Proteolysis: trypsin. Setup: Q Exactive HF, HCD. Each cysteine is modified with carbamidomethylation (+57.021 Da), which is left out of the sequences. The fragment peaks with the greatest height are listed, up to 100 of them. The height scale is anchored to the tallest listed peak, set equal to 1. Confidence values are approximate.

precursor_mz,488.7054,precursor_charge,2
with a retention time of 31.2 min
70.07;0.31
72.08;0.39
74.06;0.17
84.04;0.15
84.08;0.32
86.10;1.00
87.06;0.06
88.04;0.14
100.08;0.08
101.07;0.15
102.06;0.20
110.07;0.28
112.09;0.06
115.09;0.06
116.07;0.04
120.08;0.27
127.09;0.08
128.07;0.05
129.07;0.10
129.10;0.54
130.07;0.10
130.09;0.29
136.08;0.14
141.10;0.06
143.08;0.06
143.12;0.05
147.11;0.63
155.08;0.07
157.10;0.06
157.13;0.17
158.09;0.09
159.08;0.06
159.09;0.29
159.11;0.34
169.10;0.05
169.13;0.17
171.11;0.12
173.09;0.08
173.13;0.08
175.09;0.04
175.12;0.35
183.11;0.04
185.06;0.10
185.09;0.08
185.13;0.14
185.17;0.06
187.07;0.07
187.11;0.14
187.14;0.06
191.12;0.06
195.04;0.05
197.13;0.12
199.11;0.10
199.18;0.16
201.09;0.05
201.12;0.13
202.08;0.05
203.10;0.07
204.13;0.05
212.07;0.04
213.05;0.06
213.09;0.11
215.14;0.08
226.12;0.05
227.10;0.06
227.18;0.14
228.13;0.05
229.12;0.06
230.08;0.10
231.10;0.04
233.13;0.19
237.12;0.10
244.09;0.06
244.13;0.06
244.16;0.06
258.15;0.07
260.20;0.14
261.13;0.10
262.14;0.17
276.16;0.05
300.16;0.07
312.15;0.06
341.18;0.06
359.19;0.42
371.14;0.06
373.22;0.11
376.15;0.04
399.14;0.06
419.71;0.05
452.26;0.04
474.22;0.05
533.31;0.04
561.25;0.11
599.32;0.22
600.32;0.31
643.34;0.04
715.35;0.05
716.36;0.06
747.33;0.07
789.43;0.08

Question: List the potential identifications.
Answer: DNWSDPDK
ID confidence: firm, 99%
Competing matches: none in contention

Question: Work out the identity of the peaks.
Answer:
mz,ion
147.11,y1
262.14,y2
359.19,y3
474.22,y4
561.25,y5
747.33,y6
230.08,b2
129.10,y1-H2O
130.09,y1-NH3
244.13,y2-H2O
341.18,y3-H2O
212.07,b2-H2O
213.05,b2-NH3
399.14,b3-NH3
88.04,a1
202.08,a2
70.07,imm(P)
84.08,imm(K-NH3)
87.06,imm(N)
159.09,imm(W)

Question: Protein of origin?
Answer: L-xylulose reductase (dhs-21, Q21929, Caenorhabditis elegans), residues 196 to 203.